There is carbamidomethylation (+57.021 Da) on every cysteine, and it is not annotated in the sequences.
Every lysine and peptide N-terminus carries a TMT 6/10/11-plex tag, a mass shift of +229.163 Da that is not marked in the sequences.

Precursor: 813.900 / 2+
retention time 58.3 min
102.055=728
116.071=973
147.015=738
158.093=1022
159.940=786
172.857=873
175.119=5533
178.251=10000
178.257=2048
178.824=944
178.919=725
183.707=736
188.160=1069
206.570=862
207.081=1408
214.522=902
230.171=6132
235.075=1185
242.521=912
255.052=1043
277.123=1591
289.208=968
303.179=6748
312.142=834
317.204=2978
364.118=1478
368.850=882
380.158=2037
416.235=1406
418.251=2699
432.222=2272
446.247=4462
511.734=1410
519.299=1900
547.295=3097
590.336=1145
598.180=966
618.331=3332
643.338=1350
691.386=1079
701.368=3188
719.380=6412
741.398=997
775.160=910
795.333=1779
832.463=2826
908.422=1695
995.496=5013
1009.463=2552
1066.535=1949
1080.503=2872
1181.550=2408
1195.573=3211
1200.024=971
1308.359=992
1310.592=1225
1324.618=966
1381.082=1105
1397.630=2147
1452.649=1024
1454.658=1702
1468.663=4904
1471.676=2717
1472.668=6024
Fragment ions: y2 303.18; b5 719.38; intact tag 230.17; y1 175.12; b7 995.50; b2 446.25; b4 618.33; b9 1195.57; b5-18 701.37; b3 547.30; b1 317.20; y9 1080.50; b6 832.46; a2 418.25; y8 1009.46; y10 1181.55; y3 432.22; b8 1066.54; a3 519.30; y6 795.33; y7 908.42; internal IM(diox) 277.12; internal M(diox)AE 364.12; internal M(diox)A-28 207.08; y11 1310.59; internal M(diox)A 235.08; a4 590.34; a5 691.39; y1-17 158.09; a1 289.21; b10 1324.62; immonium E 102.06
Match: SETATIM(diox)AEEQR
P(correct): 90%
Mods: dioxidation on M7; Monoisotopic mass: 1625.7770 Da; Matched intensity: 61%; Bond coverage: 11 of 11; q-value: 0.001; Source protein: Phage shock protein A, PspA (Dhaf_3075, B8G037); Location: 45-56; Protein's organism: Desulfitobacterium hafniense; Precursor neutral mass: 1625.785 Da; Residues the ladder does not order: none

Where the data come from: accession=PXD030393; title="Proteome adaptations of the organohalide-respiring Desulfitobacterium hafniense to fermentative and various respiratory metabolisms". In terms of species, the sample is from Desulfitobacterium hafniense DCB-2. Experimental condition: strain: DCB-2; material: cells; extract: OFF-Gel peptide fraction; fraction: 01. The digesting enzyme was trypsin. The peptide ions were fragmented by HCD; the mass spectrometer was Orbitrap Fusion Lumos.